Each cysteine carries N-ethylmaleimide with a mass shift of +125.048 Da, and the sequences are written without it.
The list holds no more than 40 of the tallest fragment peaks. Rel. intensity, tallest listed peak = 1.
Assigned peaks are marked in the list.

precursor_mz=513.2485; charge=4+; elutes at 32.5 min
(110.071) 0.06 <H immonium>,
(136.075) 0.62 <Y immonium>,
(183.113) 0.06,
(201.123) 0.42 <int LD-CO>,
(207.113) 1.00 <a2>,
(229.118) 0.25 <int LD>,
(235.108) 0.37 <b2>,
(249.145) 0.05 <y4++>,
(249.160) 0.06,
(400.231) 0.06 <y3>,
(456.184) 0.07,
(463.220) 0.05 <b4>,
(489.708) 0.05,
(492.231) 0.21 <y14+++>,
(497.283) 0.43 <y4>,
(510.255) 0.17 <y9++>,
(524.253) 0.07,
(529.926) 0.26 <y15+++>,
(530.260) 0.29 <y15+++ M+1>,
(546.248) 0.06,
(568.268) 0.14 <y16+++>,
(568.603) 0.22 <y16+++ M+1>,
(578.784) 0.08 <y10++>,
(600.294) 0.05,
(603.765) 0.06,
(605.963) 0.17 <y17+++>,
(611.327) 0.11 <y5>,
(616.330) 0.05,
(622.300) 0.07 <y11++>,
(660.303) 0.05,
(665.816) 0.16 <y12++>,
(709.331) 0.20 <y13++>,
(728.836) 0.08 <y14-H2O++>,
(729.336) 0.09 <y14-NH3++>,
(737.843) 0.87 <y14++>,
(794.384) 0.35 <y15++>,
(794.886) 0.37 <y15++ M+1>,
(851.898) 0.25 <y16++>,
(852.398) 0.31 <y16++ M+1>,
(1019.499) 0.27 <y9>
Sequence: AYLDLGSSSHPSSHNPPQR
Confidence: 99%
Calculated monoisotopic mass: 2048.9664 Da
Order taken from the database: A1-Y2, P11-H14, P17-R19

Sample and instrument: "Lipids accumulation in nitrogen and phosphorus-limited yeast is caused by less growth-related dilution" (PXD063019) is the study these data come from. Species in the dataset: Yarrowia lipolytica and Rhodotorula toruloides. Sample details: strain: IFO0880; material: cells; method: label-free data-dependent acquisition, Orbitrap Fusion Lumos. Protease for the digest: trypsin. Precursors were fragmented using HCD.